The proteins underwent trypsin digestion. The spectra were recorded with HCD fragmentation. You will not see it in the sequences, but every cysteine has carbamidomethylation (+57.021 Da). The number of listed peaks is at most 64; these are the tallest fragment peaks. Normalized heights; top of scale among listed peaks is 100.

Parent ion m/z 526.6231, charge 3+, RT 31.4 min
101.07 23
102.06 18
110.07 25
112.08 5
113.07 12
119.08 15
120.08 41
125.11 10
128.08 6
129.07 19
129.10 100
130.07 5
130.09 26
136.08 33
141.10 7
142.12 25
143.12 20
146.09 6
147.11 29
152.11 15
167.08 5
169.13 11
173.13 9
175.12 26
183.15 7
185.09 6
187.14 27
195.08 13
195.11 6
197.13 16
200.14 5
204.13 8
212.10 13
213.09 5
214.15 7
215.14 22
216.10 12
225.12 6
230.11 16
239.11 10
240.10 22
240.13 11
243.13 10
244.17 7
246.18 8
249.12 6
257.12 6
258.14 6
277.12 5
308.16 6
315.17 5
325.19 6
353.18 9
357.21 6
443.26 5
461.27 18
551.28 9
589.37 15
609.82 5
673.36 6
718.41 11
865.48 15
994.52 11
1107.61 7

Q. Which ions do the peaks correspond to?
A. 147.11 y1 +K; 246.18 y2 +V; 461.27 y4 +SQ; 589.37 y5 +K; 718.41 y6 +E; 865.48 y7 +F; 994.52 y8 +E; 1107.61 y9 +L; 215.14 b2 +LT; 129.10 y1-H2O; 130.09 y1-NH3; 357.21 y3-NH3; 443.26 y4-H2O; 609.82 y10-NH3++; 673.36 y11-H2O++; 197.13 b2-H2O; 325.19 b3-H2O; 187.14 a2; 315.17 SQV internal; 101.07 immonium Q; 102.06 immonium E; 120.08 immonium F

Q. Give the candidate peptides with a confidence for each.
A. {"LTQQLEFEKSQVK": "99%"}

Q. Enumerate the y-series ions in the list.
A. y1, y2, y4, y5, y6, y7, y8 and y9.

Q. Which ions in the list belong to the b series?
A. b2.

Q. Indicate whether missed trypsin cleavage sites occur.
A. Number missed: 1, directly after K9.

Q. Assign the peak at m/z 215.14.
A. The ion b2 gives the peak at m/z 215.14; it corresponds to the first 2 residues (LT), charge 1+.